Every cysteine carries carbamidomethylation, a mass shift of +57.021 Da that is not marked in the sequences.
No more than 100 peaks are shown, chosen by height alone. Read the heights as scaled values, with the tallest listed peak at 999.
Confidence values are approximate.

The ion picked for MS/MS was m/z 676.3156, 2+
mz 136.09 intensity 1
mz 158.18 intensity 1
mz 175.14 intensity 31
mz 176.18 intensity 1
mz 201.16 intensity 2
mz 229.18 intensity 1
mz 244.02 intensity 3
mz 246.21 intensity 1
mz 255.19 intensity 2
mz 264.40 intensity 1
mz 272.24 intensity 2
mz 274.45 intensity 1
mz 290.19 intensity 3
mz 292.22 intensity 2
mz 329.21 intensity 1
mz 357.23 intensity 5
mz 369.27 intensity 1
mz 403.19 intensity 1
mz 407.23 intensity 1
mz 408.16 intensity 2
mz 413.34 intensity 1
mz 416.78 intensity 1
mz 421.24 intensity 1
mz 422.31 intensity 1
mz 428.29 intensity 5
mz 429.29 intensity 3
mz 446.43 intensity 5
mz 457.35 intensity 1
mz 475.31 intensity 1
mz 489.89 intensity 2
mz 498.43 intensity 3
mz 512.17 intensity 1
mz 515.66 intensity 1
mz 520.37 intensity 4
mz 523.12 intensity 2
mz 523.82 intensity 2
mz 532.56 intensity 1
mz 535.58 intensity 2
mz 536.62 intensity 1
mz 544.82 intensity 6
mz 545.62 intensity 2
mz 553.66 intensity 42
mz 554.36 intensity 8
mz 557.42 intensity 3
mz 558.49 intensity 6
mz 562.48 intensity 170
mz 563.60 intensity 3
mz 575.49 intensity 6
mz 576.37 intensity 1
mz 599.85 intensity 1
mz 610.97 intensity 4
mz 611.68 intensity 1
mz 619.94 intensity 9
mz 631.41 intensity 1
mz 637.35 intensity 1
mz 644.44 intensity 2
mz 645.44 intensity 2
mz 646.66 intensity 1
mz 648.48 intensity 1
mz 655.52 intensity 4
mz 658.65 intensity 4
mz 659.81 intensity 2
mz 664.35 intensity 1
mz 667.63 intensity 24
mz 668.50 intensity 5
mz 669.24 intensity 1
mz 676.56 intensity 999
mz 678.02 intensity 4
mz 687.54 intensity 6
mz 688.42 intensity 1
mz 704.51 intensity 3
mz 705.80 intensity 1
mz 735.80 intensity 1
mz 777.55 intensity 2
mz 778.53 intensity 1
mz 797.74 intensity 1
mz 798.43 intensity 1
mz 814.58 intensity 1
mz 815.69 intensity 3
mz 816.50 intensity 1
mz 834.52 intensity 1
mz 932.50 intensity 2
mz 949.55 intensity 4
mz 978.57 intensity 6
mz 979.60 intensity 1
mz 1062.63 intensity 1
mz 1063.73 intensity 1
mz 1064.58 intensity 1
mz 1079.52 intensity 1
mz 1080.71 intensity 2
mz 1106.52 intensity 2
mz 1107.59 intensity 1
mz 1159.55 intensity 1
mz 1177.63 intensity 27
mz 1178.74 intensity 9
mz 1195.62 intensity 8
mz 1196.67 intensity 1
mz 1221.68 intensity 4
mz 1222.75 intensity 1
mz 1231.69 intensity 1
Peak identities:
ion	m/z
y1 +R	175.14
y3 +RD	446.43
y4 +E	575.49
y8 2+	562.48
y9 2+ +D	619.94
b3 +IDQ	357.23
b4 +Y	520.37
b9	1177.63
y3-H2O	428.29
y4-NH3	558.49
y5-NH3	687.54
y7-NH3	978.57
y8-H2O 2+	553.66
y9-NH3	1221.68
y9-H2O 2+	610.97
precursor-H2O 2+	667.63
y4 M+1	576.37
y5-NH3 M+1	688.42
y7-NH3 M+1	979.60
b9 M+1	1178.74
y9-NH3 M+1	1222.75
Candidates:
* IDQYQEERDR (confidence 0.99)
PTMs: none | Molecular formula: C55H86N18O22 | Calculated mass: 1350.6164 Da | Error: +0.2 ppm | Backbone bonds with an ion: 7 of 9 | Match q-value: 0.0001 | From protein: Cyclic nucleotide-binding domain-containing protein (eshA, A0A1P8QJB3) | Location: 192-201 | Taxon: Methylorubrum extorquens | Observed mass: 1350.617 Da | Order not fixed by the main ion series: Q5-E6, R8-D9

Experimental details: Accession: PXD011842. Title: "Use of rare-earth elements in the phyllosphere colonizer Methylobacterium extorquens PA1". Source species: Methylorubrum extorquens PA1. Sample details: strain: PA1; material: bacterial cells. The protease here was trypsin. Spectra from Orbitrap Fusion, fragmentation method HCD. Expect fragment mass errors of up to 0.5 m/z.